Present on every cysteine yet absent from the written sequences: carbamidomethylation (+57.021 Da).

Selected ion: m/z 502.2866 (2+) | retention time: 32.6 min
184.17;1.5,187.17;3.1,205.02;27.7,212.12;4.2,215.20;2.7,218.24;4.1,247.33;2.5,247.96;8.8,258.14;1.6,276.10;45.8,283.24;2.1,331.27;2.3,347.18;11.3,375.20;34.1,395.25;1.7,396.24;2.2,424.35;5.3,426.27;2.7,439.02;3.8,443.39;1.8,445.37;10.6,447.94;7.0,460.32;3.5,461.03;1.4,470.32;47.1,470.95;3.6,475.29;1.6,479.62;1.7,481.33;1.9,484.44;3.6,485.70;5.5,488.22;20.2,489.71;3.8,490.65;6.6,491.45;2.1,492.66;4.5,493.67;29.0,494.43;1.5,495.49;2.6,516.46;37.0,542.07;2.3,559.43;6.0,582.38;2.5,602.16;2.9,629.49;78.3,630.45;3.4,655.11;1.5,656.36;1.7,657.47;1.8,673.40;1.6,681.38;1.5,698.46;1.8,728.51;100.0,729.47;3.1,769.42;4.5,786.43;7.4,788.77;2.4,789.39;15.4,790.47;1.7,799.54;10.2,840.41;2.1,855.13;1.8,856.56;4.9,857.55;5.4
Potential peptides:
* M[Oxidation]GAVLANIAK, probability 0.99
Molecular formula: C43H78N12O13S
Mass error: +5.4 ppm
Explained intensity: 77%
Cleavages seen: 9 of 9
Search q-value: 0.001
Protein: ATP synthase gamma chain (atpG, Q1MAZ1)
Protein positions: 49-58
Organism: Rhizobium johnstonii
Observed mass: 1002.559 Da
Annotated peaks:
184.17;1.5 ?,187.17;3.1 b2-H2O,205.02;27.7 b2,212.12;4.2 ?,215.20;2.7 ?,218.24;4.1 y2,247.33;2.5 ?,247.96;8.8 a3,258.14;1.6 ?,276.10;45.8 b3,283.24;2.1 ?,331.27;2.3 y3,347.18;11.3 a4,375.20;34.1 b4,395.25;1.7 ?,396.24;2.2 ?,424.35;5.3 ?,426.27;2.7 ?,439.02;3.8 ?,443.39;1.8 ?,445.37;10.6 y4,447.94;7.0 ?,460.32;3.5 a5,461.03;1.4 ?,470.32;47.1 b5-H2O,470.95;3.6 ?,475.29;1.6 ?,479.62;1.7 ?,481.33;1.9 ?,484.44;3.6 ?,485.70;5.5 ?,488.22;20.2 b5,489.71;3.8 ?,490.65;6.6 ?,491.45;2.1 ?,492.66;4.5 ?,493.67;29.0 ?,494.43;1.5 ?,495.49;2.6 ?,516.46;37.0 y5,542.07;2.3 ?,559.43;6.0 b6,582.38;2.5 ?,602.16;2.9 ?,629.49;78.3 y6,630.45;3.4 y6 M+1,655.11;1.5 ?,656.36;1.7 ?,657.47;1.8 ?,673.40;1.6 ?,681.38;1.5 ?,698.46;1.8 ?,728.51;100.0 y7,729.47;3.1 y7 M+1,769.42;4.5 b8-NH3,786.43;7.4 b8,788.77;2.4 ?,789.39;15.4 ?,790.47;1.7 ?,799.54;10.2 y8,840.41;2.1 b9-NH3,855.13;1.8 ?,856.56;4.9 y9,857.55;5.4 b9

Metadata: The biological source of the sample is Rhizobium johnstonii 3841. Sample details: strain: 3841; material: bacterial cells (nodule bacteroids mixed with free-living cells); mix: unlabelled pea nodule bacteroids vs 15N-labelled free-living cells (AMS with succinate). Peptides were generated by digestion with trypsin. Spectra from LTQ Orbitrap, fragmentation method CID. The fragment scans are low resolution (about ±0.5 m/z).